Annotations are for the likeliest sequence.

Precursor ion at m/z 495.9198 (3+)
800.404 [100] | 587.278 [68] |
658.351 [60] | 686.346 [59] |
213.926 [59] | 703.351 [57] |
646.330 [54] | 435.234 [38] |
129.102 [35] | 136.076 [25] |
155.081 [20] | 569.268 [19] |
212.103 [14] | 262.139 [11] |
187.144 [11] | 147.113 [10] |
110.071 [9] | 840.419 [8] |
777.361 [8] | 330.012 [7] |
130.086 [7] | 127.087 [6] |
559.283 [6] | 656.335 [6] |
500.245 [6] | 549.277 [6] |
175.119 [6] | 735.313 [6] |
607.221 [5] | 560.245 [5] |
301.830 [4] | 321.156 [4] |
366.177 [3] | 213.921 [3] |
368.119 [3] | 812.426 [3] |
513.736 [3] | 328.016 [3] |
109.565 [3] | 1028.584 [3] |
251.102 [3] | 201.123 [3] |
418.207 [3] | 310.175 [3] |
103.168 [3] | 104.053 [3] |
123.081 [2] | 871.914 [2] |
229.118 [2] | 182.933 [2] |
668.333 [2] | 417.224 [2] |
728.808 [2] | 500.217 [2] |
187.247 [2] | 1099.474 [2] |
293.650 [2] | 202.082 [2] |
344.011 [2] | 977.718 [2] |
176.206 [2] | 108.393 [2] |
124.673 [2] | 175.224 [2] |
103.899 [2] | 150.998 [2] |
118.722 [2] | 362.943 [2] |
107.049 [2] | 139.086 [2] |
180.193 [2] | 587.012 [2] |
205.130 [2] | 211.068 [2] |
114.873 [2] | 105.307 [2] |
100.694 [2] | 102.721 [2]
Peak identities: 127.09 [internal PG-CO]; 136.08 [imm(Y)]; 155.08 [internal PG]; 175.12 [y1]; 212.10 [internal PN]; 321.16 [y2-NH3]; 366.18 [internal PGPN]; 417.22 [y3-H2O]; 418.21 [y3-NH3]; 435.23 [y3]; 500.25 [b4]; 549.28 [y4]; 559.28 [a5]; 569.27 [b5-H2O]; 587.28 [b5]; 646.33 [y5]; 658.35 [a6]; 668.33 [b6-H2O]; 686.35 [b6]; 703.35 [y6]; 800.40 [y7]; 812.43 [a8]; 840.42 [b8]
Putative peptide: VRDESVPGPNPYR, 99%
Modifications: none
Precursor mass error: +0.3 ppm
Matched intensity: 67%
Cleavages seen: 8 of 12
Source protein: Peroxiredoxin sll1621 (sll1621, P73728)
Precursor neutral mass: 1484.738 Da
Residues the ladder does not order: V1-E4, P11-Y12

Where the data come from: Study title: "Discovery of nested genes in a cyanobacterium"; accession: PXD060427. Biological source: Synechocystis sp. PCC 6803. Sample details: strain: PCC 6803 wild type; material: cells; genotype: wild type carrying rhamnose-inducible FLAG-tagged protein plasmid; medium: CD medium, high-density cultivation; time: 24 h after rhamnose induction; extract: anti-FLAG co-immunoprecipitation eluate. Enzymatic digestion was performed using trypsin. The data come from Q Exactive HF. Multiply charged fragments may be listed at their singly charged m/z, since the data were charge-deconvoluted.